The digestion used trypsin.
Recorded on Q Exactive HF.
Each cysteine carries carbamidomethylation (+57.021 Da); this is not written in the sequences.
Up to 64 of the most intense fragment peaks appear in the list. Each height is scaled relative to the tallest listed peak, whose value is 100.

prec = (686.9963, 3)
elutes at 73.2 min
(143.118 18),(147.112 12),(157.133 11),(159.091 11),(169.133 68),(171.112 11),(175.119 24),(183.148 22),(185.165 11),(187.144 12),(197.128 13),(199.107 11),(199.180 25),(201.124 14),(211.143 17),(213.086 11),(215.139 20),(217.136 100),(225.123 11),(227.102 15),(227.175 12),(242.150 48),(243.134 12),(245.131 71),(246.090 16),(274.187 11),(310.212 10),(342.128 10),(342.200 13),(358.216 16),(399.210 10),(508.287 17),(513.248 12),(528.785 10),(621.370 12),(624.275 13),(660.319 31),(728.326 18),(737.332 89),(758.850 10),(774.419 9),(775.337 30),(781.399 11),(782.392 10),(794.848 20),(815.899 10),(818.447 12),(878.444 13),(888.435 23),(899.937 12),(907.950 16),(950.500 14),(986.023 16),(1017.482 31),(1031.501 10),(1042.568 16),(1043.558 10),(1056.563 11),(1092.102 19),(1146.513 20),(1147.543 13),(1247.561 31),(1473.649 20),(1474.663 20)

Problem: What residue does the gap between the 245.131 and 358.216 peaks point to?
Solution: Measured gap 113.085 versus residue mass 113.084: a match to leucine or isoleucine (L/I).

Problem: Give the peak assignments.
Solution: a2 = 217.14; y12(2+) = 737.33; b2 = 245.13; y8 = 1017.48; y5 = 660.32; y10 = 1247.56; y6 = 775.34; int(II-CO) = 199.18; y1 = 175.12; y7 = 888.44; y12 isotope = 1474.66; y12 = 1473.65; int(EL-CO) = 215.14; y9 = 1146.51; y13(2+) = 794.85; y12-H2O(2+) = 728.33; b3 = 358.22; int(PE) = 227.10; int(IID) = 342.20; y10(2+) = 624.28; y4 = 513.25; int(II) = 227.18; int(EL) = 243.13; int(DP) = 213.09; int(EL-H2O) = 225.12; int(PE-CO) = 199.11; int(DPE) = 342.13; y3 = 399.21

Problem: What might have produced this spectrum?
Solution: IMIIDPETEELDFNHSR [almost certain]

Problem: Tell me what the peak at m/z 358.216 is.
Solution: m/z 358.216, ion b3, the first 3 residues (IMI), charge 1+.

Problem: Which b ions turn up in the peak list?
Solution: b2 and b3.

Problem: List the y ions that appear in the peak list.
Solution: y1, y3, y4, y5, y6, y7, y8, y9, y10, y12 and y13.

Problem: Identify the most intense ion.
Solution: The signal at m/z 217.136 corresponds to a2, namely the first 2 residues (IM), charge 1+, minus CO.